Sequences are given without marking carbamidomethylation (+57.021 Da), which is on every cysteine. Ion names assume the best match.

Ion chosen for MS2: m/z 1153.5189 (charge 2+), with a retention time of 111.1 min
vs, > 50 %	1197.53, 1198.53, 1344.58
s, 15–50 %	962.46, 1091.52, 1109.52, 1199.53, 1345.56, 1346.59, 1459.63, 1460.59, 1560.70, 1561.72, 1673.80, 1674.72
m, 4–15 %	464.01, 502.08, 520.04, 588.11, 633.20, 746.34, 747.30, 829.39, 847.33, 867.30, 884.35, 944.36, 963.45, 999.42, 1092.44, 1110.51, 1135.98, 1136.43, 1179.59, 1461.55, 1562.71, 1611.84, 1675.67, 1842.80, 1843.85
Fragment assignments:
- y6, 884.35
- y7, 999.42
- y9, 1197.53
- y10, 1344.58
- y11, 1459.63
- y12, 1560.70
- y13, 1673.80
- b5, 520.04
- b6, 633.20
- b7, 746.34
- b8, 847.33
- b9, 962.46
- b10, 1109.52
- b16, 1842.80
- y6-NH3, 867.30
- y9-H2O, 1179.59
- b5-H2O, 502.08
- b8-H2O, 829.39
- b9-H2O, 944.36
- b10-H2O, 1091.52
- b9 M+1, 963.45
- b10-H2O M+1, 1092.44
- b10 M+1, 1110.51
- y9 M+1, 1198.53
- y10 M+1, 1345.56
- y11 M+1, 1460.59
- y12 M+1, 1561.72
- y13 M+1, 1674.72
- b16 M+1, 1843.85
Possible peptides:
1. AGEFDILTDFPTDQYEWMK 0.99
Mods: none | Precursor mass error: -0.7 ppm | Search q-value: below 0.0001 | Order taken from the database: A1-D5, P11-T12, Q14-E16, W17-K19

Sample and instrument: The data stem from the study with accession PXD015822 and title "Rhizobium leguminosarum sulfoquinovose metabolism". The sample was taken from Rhizobium cf. leguminosarum. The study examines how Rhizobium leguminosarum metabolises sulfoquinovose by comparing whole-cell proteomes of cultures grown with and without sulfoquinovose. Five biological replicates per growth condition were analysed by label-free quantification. Conditions of this sample: material: whole cell lysate; treatment: sulfoquinovose. The protein sample was treated with trypsin for digestion. How were the spectra acquired? On LTQ Orbitrap Elite, using CID. Fragment m/z values are accurate only to about 0.5.